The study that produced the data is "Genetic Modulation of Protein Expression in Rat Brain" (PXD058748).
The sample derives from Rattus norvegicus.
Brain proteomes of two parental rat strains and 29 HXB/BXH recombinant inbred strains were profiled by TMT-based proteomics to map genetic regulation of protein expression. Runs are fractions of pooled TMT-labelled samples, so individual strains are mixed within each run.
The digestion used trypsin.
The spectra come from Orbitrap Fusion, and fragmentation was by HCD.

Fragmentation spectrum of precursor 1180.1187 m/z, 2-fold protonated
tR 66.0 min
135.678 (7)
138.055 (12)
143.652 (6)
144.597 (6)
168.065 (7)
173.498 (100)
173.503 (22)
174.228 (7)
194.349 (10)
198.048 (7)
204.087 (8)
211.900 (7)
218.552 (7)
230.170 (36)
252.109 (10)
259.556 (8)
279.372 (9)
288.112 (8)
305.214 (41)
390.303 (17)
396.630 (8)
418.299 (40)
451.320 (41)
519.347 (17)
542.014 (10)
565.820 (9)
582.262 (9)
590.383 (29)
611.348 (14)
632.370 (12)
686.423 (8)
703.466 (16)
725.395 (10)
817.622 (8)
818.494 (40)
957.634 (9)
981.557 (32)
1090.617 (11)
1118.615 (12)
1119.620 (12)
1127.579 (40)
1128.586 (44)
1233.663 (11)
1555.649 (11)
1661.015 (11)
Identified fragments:
ion	m/z
y1 +K[+304.2071]	451.32
y2 +C[+57.0215]	611.35
y3 +N	725.40
y7	1127.58
b1 +[+304.2071]-L	418.30
b2 +T	519.35
b3 +A	590.38
b4 +L	703.47
b5 +D	818.49
b6 +Y	981.56
b7 +H	1118.62
a1	390.30
a7	1090.62
tag ion	305.21
b7 isotope	1119.62
y7 isotope	1128.59
Suggested sequence: [+304.2071]-LTALDYHNPTGFNC[+57.0215]K[+304.2071]
Confidence: 99%
Modifications: a TMTpro tag on the N-terminus, carbamidomethylation on C14 and a TMTpro tag on K15; Monoisotopic mass: 2358.2287 Da; Precursor mass error: -2.5 ppm; Cleavages seen: 11 of 14